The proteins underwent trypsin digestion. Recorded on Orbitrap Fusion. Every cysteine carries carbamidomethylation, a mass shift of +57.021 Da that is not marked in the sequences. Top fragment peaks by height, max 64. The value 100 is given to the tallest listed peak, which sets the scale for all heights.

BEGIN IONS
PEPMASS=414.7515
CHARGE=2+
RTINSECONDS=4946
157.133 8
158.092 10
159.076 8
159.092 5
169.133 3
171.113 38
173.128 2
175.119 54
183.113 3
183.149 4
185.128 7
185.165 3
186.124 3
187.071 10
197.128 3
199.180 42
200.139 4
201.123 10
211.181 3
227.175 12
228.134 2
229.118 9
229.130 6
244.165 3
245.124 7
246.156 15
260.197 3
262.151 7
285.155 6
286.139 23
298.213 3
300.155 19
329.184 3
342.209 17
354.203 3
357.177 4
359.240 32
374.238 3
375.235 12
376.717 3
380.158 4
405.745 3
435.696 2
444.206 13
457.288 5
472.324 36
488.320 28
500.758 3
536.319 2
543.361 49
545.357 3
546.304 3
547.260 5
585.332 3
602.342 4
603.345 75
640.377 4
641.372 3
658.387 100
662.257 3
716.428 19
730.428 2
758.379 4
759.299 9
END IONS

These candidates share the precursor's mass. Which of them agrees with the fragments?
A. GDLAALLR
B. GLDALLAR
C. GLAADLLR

B; GLDALLAR. Looking at matched b and y ions, we get 5 for A, 9 for B and 3 for C.

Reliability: very high
Peaks accounted for: 658.387: y6, 175.119: y1, 543.361: y5, 199.180: int. LL-28, 171.113: b2, 472.324: y4, 359.240: y3, 286.139: b3, 300.155: int. LDA, 246.156: y2, 227.175: int. LL, 158.092: y1-17, 201.123: int. LD-28, 187.071: int. DA, 229.118: int. LD, 157.133: int. AL-28, 159.076: int. DA-28, 185.128: int. AL, 229.130: y2-17, 357.177: b4, 640.377: y6-18, 298.213: int. ALL, 405.745: p-18^2+, 329.184: a4